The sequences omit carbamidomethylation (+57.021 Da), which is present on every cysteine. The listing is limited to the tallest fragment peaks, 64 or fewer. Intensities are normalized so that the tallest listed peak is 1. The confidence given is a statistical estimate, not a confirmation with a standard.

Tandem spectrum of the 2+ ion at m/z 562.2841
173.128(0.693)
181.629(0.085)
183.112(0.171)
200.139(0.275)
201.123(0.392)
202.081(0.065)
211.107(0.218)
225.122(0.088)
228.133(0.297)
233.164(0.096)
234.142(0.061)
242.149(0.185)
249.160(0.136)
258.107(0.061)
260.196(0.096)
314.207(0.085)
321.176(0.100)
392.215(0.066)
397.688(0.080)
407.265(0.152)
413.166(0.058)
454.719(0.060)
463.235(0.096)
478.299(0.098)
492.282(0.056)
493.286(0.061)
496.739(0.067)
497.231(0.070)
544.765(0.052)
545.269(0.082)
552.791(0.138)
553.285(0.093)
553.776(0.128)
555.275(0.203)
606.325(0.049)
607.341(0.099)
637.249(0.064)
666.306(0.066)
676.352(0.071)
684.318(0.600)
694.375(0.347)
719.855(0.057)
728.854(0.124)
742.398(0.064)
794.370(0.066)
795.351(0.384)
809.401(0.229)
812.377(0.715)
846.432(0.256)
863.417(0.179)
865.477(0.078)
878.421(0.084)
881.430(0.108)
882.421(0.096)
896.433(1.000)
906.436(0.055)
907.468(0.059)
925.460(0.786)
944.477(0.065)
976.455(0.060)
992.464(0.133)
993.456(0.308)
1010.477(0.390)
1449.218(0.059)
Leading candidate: LNSDSEAFLK (confidence 0.99)
Error: -1.8 ppm; Matched intensity: 36%; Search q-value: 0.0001; Protein match: SAGA complex subunit SPT7 (SPT7, P35177); Organism: Saccharomyces cerevisiae; Observed mass: 1122.554 Da; Stretches of unproven order: L9-K10
Assigned peaks: 896.43 (y8), 1010.48 (y9), 694.38 (y6), 993.46 (y9-NH3), 228.13 (b2), 200.14 (a2), 809.40 (y7), 211.11 (b2-NH3), 407.27 (y3), 992.46 (y9-H2O), 553.78 (prec-NH3++), 607.34 (y5), 478.30 (y4), 260.20 (y2), 878.42 (y8-H2O), 497.23 (y9-NH3++), 496.74 (y9-H2O++), 413.17 (b4-NH3)

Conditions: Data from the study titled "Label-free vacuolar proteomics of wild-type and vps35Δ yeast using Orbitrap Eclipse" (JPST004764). Origin (species): Saccharomyces cerevisiae. Experimental condition: strain: BY4741; material: isolated vacuoles; genotype: vps35 deletion; time: stationary phase. The sample was digested using trypsin. The spectra come from Orbitrap Eclipse, and fragmentation was by HCD.